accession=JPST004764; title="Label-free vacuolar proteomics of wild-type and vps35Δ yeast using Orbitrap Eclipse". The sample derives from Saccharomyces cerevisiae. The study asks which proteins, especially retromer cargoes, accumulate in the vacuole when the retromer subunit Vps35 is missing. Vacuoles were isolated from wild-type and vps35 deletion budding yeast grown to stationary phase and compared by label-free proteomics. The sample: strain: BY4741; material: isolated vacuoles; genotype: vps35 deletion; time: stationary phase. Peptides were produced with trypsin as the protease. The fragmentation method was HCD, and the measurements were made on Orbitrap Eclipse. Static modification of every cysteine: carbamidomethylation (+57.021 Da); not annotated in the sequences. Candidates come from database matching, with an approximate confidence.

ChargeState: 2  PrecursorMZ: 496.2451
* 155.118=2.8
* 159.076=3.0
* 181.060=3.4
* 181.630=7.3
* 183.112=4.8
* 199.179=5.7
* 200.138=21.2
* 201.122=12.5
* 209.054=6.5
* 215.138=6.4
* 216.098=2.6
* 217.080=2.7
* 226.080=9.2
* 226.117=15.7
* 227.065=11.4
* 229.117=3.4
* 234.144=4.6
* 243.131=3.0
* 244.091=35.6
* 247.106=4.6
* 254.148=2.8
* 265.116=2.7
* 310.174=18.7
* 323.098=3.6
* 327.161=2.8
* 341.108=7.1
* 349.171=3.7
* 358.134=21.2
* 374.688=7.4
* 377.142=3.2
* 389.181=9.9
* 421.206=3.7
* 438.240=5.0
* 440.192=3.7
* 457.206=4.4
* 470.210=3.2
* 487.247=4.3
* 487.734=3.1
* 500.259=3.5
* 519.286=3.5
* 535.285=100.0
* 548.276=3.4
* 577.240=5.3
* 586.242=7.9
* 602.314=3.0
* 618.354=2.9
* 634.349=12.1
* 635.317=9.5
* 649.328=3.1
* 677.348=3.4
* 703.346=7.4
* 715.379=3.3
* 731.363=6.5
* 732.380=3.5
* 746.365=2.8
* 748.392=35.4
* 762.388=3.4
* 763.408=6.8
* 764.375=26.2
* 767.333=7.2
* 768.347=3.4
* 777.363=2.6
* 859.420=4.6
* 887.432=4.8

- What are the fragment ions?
  310.174  y(2) +YK
535.285  y(4) +PQ
634.349  y(5) +V
748.392  y(6) +N
244.091  b(2) +DQ
358.134  b(3) +N
457.206  b(4) +V
421.206  y(3)-NH3
731.363  y(6)-NH3
859.420  y(7)-NH3
226.080  b(2)-H2O
227.065  b(2)-NH3
341.108  b(3)-NH3
216.098  a(2)
487.734  prec-NH3²⁺
226.117  int PQ
389.181  int PQY

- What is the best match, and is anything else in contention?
  DQNVPQYK [confident, 99%]

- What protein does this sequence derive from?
  E3 ubiquitin-protein ligase RSP5 (RSP5, P39940), residues 425 to 432.

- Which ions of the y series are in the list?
  y2, y4, y5 and y6.

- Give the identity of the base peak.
  mz=535.285; ion=y(4); description=the last 4 residues (PQYK), charge 1+